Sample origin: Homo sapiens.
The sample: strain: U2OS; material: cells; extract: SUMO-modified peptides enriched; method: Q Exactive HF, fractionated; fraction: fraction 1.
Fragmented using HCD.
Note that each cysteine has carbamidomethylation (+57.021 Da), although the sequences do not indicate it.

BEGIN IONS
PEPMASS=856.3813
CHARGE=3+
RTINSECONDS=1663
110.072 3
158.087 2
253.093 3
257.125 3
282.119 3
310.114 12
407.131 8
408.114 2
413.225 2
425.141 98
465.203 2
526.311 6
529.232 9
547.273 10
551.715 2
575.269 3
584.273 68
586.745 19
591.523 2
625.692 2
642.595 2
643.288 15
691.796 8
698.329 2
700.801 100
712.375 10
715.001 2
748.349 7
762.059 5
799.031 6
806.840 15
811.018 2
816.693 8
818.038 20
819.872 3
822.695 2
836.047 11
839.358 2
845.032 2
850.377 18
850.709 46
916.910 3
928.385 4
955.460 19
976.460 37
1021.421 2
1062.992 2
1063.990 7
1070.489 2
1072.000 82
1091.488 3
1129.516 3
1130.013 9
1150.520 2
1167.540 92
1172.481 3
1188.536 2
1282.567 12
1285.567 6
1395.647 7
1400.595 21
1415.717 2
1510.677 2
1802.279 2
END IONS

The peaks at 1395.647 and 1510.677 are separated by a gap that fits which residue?
The gap is 115.030, which matches aspartate (D), residue mass 115.027.

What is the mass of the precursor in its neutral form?
A neutral mass of 2566.122 Da follows from (m/z − 1.00728) × 3.

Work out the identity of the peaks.
257.125 -> y2 +HT, 413.225 -> y3 +R, 526.311 -> y4 +L, 712.375 -> y6 +GE, 955.460 -> y8 +NE, 1070.489 -> y9 +D, 1167.540 -> y10 +P, 584.273 -> y10 2+, 1282.567 -> y11 +D, 1395.647 -> y12 +L, 698.329 -> y12 2+, 1510.677 -> y13 +D, 819.872 -> y14 2+ +Q, 916.910 -> y16 2+ +GH, 1072.000 -> y19 2+ +PGR, 1129.516 -> y20 2+ +D, 799.031 -> y21 3+ +H, 818.038 -> y22 3+ +G, 310.114 -> b3 +N[Deamidated]GH, 425.141 -> b4 +D, 465.203 -> b9 2+, 529.232 -> b10 2+ +Q, 1172.481 -> b11 +D, 586.745 -> b11 2+, 1285.567 -> b12 +L, 643.288 -> b12 2+, 1400.595 -> b13 +D, 700.801 -> b13 2+, 806.840 -> b15 2+ +PD, 928.385 -> b17 2+ +NE, 1021.421 -> b19 2+ +GE, 1150.520 -> y10-NH3, 575.269 -> y10-H2O 2+, 1062.992 -> y19-H2O 2+, 407.131 -> b4-H2O, 408.114 -> b4-NH3, 691.796 -> b13-H2O 2+, 282.119 -> a3, 850.377 -> precursor-H2O 3+, 850.709 -> precursor-NH3 3+, 253.093 -> internal HD, 110.072 -> immonium H

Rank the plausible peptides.
N[Deamidated]GHDPGRGHQDLDPDNEGELRHT 99%